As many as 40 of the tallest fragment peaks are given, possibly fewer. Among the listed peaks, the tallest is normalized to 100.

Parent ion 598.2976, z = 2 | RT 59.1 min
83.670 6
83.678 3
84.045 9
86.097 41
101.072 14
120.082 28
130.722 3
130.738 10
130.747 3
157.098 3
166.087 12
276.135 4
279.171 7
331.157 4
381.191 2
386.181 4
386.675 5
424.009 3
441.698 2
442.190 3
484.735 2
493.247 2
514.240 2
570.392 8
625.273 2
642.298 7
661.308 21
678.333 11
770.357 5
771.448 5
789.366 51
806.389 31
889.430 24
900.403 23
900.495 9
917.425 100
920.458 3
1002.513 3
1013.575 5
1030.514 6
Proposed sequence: FQRNDQQIF, almost certain
PTMs: none; Molecular formula: C53H78N16O16; Error: +2.1 ppm; Intensity explained: 75%; Bond coverage: 5 of 8; Species: Homo sapiens; Precursor neutral mass: 1194.581 Da; Order not shown by the fragments: F1-Q2, R3-D5
Annotation:
mz,ion
84.045,Q-NH3 immonium
86.097,L/I immonium
101.072,Q immonium
120.082,F immonium
166.087,y1
276.135,b2
279.171,y2
331.157,b5 2+
386.181,b6-H2O 2+
386.675,b6-NH3 2+
514.240,int(QRND)
661.308,b5
789.366,b6
889.430,a7
900.403,b7-NH3
917.425,b7
920.458,y7
1002.513,a8
1030.514,b8

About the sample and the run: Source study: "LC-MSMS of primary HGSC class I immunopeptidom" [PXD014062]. Species sampled: Homo sapiens. Experimental condition: material: ovarian tumor tissue; clinical group: high-grade serous ovarian carcinoma; extract: MHC class I immunoprecipitated peptides (W6/32). Digestion: none; peptides measured without protease treatment. Spectrometer: Q Exactive HF.